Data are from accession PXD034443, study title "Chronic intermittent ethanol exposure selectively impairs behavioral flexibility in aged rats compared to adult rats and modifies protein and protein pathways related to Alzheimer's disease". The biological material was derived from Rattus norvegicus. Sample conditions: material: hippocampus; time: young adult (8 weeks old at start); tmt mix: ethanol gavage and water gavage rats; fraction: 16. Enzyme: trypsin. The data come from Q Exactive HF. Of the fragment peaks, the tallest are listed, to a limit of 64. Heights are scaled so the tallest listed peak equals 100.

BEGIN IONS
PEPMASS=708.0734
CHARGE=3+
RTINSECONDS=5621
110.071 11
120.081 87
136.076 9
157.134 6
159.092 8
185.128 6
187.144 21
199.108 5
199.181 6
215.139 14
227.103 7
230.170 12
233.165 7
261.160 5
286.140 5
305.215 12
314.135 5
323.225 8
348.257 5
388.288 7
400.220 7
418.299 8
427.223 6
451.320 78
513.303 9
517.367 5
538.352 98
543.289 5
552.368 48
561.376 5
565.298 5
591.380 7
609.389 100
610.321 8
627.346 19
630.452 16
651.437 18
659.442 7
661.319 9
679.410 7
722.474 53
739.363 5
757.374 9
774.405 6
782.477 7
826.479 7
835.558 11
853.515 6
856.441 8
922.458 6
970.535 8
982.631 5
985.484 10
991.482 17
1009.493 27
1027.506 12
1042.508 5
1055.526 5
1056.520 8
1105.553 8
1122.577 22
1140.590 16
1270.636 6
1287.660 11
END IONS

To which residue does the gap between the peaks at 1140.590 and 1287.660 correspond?
The residue mass of phenylalanine (F) is 147.068, which matches the gap of 147.070.

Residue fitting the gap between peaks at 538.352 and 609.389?
With a residue mass of 71.037, alanine (A) matches the gap of 71.037.

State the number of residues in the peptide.
17 residues in total.

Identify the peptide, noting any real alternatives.
1. TLANLNPESSLFIIASK[TMTpro] - confident

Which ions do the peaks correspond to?
F immonium (120.081); int LA-CO (157.134); int LA (185.128); a2 (187.144); int PE-CO (199.108); b2 (215.139); int PE (227.103); int LF-CO (233.165); int LF (261.160); intact tag (305.215); int PES (314.135); b4 (400.220); y1 (451.320); b5 (513.303); y2 (538.352); y3-H2O (591.380); y3 (609.389); b6-NH3 (610.321); b6 (627.346); int PESSLF (661.319); y4 (722.474); y5 (835.558); b9-H2O (922.458); y6 (982.631); b10-H2O (1009.493); b10 (1027.506); b11-H2O (1122.577); b11 (1140.590); b12-NH3 (1270.636); b12 (1287.660)

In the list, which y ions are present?
y1, y2, y3, y4, y5 and y6.